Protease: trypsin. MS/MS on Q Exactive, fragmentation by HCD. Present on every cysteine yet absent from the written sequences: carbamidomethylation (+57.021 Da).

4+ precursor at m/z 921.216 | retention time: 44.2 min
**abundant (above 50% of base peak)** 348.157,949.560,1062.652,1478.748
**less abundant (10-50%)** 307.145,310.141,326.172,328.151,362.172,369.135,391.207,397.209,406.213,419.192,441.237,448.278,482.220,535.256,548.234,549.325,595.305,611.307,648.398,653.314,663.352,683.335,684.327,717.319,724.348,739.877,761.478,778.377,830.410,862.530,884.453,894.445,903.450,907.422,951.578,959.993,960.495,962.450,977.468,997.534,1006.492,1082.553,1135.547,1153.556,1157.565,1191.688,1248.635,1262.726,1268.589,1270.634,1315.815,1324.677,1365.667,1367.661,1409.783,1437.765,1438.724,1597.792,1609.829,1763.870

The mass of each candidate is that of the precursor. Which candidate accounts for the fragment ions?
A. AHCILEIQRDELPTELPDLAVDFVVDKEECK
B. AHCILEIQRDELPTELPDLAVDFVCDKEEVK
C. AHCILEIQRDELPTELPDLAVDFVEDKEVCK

Best fit: C
Number of matched b and y ions: 19 for A, 17 for B and 22 for C.

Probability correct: 99%
Fragment matches:
y2: 307.145
internal PTE-H2O: 310.141
internal LPD: 326.172
internal PTE: 328.151
internal VDF: 362.172
b3: 369.135
internal PDLA: 397.209
y3: 406.213
internal ELPT: 441.237
b4: 482.220
y4: 535.256
b5: 595.305
internal PDLAVD: 611.307
internal PTELPD: 653.314
y5: 663.352
b11^2+: 683.335
y11^2+: 684.327
b6: 724.348
b12^2+: 739.877
y6: 778.377
b14-NH3^2+: 830.410
b15-H2O^2+: 894.445
b15^2+: 903.450
y7: 907.422
b16^2+: 959.993
b16^2+ iso1: 960.495
y8: 1006.492
y9-H2O: 1135.547
y9: 1153.556
y10: 1268.589
b11: 1365.667
y11: 1367.661
b12: 1478.748
y15: 1763.870